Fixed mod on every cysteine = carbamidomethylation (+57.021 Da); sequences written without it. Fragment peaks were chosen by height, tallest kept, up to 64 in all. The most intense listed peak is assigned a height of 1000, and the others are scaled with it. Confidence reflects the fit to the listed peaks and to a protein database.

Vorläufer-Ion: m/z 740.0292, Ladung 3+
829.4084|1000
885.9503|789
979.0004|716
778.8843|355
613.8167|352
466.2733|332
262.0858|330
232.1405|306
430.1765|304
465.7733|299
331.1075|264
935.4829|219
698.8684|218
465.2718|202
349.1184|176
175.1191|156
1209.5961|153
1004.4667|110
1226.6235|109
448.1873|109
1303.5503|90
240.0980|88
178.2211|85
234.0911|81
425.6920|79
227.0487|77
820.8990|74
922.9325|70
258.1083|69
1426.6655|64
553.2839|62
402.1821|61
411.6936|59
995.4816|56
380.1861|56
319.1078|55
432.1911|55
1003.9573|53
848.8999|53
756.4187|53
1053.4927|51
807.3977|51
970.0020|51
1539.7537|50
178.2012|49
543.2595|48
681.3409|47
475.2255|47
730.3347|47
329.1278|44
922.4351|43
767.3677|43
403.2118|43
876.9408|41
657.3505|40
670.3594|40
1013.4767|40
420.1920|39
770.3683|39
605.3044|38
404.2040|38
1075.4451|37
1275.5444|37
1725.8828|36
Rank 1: TCSVITCGIPVTNGTPGRDGR
Match confidence: 0.99
Calculated monoisotopic mass: 2217.0630 Da
Precursor mass error: +1.2 ppm
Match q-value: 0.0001
Neutral mass: 2217.066 Da
Order not shown by the fragments: T1-C2, P10-D19
Matched peaks: 175.1191 is y1, 232.1405 is y2, 1226.6235 is y12, 613.8167 is y12^2+, 670.3594 is y13^2+, 698.8684 is y14^2+, 778.8843 is y15^2+, 829.4084 is y16^2+, 885.9503 is y17^2+, 935.4829 is y18^2+, 979.0004 is y19^2+, 262.0858 is b2, 349.1184 is b3, 448.1873 is b4, 1013.4767 is y10-NH3, 1209.5961 is y12-NH3, 605.3044 is y12-NH3^2+, 770.3683 is y15-NH3^2+, 820.8990 is y16-NH3^2+, 876.9408 is y17-H2O^2+, 970.0020 is y19-H2O^2+, 331.1075 is b3-H2O, 430.1765 is b4-H2O, 543.2595 is b5-H2O, 234.0911 is a2, 420.1920 is a4, 319.1078 is internal TCG, 432.1911 is internal ITCG

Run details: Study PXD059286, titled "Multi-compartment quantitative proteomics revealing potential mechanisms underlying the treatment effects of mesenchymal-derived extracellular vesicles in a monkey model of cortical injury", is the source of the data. In terms of species, the sample is from Macaca mulatta. The sample: material: depleted plasma; health: cortical injury of primary motor cortex; time: 14 days after injury (before second infusion). Digestion was done with trypsin. Recorded with HCD fragmentation (instrument: Orbitrap Fusion Lumos).